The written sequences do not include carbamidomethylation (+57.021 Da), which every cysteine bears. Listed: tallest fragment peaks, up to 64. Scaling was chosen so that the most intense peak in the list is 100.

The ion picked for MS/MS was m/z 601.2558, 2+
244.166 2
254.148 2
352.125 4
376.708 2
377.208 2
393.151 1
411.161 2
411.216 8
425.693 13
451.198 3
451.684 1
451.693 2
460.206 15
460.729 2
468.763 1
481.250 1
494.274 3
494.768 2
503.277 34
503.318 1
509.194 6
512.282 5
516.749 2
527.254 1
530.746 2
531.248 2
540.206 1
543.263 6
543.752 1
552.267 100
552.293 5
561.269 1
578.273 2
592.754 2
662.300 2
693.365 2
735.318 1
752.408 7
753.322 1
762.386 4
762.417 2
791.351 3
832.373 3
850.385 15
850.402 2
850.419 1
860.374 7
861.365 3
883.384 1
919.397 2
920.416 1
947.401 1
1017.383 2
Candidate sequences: {"ALS(ph)PGRES(ph)PK": 0.99}
PTMs: phosphorylation on S3 and phosphorylation on S8; Chemical formula: C44H78N14O21P2; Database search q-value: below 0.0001; Source protein: T-box transcription factor TBX2 (TBX2, Q13207); Residues: 703-712; Protein's organism: Homo sapiens; Measured neutral mass: 1200.497 Da
Labelled peaks:
244.166,y2
254.148,b3-H3PO4
352.125,b3
376.708,y7-H3PO4^2
393.151,y3-H2O
411.161,y3
425.693,y7^2
460.206,y8-H3PO4^2
509.194,y8^2
516.749,y9-H3PO4^2
540.206,y4
552.267,precursor-H3PO4^2
662.300,b6
693.365,b7-H3PO4
735.318,y6-H2O
752.408,y7-H3PO4
753.322,y6
791.351,b7
832.373,y7-H2O
850.385,y7
860.374,b8-H3PO4
919.397,y8-H3PO4
1017.383,y8

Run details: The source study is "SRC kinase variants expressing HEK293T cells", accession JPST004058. Sample from Homo sapiens. Conditions of this sample: strain: HEK293T; material: cell lysate; extract: TiO2 phosphopeptide enrichment. Protein cleavage by trypsin.